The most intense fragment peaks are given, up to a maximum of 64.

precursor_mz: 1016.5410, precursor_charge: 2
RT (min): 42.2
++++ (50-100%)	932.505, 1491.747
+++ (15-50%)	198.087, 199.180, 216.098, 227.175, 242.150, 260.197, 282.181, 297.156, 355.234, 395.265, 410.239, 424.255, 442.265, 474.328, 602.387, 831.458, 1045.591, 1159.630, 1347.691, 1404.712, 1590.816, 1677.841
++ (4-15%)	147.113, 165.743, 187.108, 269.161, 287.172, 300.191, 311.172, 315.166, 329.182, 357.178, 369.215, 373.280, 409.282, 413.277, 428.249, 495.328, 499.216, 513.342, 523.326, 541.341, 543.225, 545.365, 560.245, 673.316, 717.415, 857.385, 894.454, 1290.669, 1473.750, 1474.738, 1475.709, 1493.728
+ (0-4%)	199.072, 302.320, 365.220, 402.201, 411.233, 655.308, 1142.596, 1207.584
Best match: ILQSVSGGMNITNDGATILK
Reliability: high
Modifications: none
Molecular formula: C86H150N24O30S
Calculated mass: 2031.0670 Da
Backbone bonds with an ion: 18 of 19
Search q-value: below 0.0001
Order not shown by the fragments: none
Peak annotations: y1 +K at 147.11, y2 +L at 260.20, y3 +I at 373.28, y4 +T at 474.33, y5 +A at 545.37, y6 +G at 602.39, y7 +D at 717.42, y8 +N at 831.46, y9 +T at 932.51, y10 +I at 1045.59, y11 +N at 1159.63, y12 +M at 1290.67, y13 +G at 1347.69, y14 +G at 1404.71, y15 +S at 1491.75, y16 +V at 1590.82, y17 +S at 1677.84, b2 +IL at 227.18, b3 +Q at 355.23, b4 +S at 442.27, y11-NH3 at 1142.60, y18-H2O^2 at 894.45, b4-H2O at 424.26, b5-H2O at 523.33, a2 at 199.18, SV internal at 187.11, QS-H2O internal at 198.09, QS internal at 216.10, LQ internal at 242.15, QSV-H2O internal at 297.16, LQS-H2O internal at 311.17, QSV internal at 315.17, LQS internal at 329.18, QSVS internal at 402.20, LQSV internal at 428.25

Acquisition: The material is from Giardia duodenalis assemblage B. Experimental condition: strain: WBC6; material: trophozoites; genotype: wild type (untransfected); medium: modified TYI-S-33. The protease used was trypsin. Spectra from Q Exactive HF, fragmentation method HCD.